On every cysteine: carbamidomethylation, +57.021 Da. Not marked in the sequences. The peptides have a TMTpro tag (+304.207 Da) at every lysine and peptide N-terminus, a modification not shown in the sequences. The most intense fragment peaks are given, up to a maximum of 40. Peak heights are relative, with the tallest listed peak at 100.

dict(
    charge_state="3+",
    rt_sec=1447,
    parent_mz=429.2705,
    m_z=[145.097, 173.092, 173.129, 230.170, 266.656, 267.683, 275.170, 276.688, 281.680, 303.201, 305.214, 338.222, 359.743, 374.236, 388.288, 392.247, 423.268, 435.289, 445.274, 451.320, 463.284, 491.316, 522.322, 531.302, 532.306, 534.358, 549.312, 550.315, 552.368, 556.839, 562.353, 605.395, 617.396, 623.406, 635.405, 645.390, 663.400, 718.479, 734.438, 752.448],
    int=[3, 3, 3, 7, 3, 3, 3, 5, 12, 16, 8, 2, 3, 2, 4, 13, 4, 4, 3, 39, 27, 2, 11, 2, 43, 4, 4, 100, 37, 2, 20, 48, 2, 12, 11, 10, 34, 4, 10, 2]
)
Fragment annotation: int AT-CO 145.097 | int AT 173.092 | y2-H2O(2+) 267.683 | y2(2+) 276.688 | y3-H2O(2+) 303.201 | cleaved tag 305.214 | y4-H2O(2+) 359.743 | b1 392.247 | precursor-H2O(3+) 423.268 | a2 435.289 | b2-H2O 445.274 | y1 451.320 | b2 463.284 | a3 522.322 | b3-H2O 532.306 | y2-H2O 534.358 | b3 550.315 | y2 552.368 | y3-H2O 605.395 | y3 623.406 | a4 635.405 | b4-H2O 645.390 | b4 663.400 | y4-H2O 718.479 | b5 734.438
Hits:
1. SASLATK (near certain)
Mods: only the fixed ones; Formula: C44[13C]14H102N10[15N]4O17; Mass error: -0.1 ppm; Matched intensity: 87%; Bond coverage: 6 of 6; Source protein: Golgin subfamily A member 7B (GOLGA7B, Q9D428); Residues: 14-20; Precursor neutral mass: 1284.790 Da; Residues whose order the peaks leave open: none

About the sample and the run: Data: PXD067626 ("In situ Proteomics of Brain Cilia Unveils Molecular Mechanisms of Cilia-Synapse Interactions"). Sampled organism(s): Mus musculus. Conditions of this sample: extract: streptavidin-enriched biotinylated proteins; fraction: fraction 8. Digestion was done with trypsin. Ion dissociation was performed by HCD.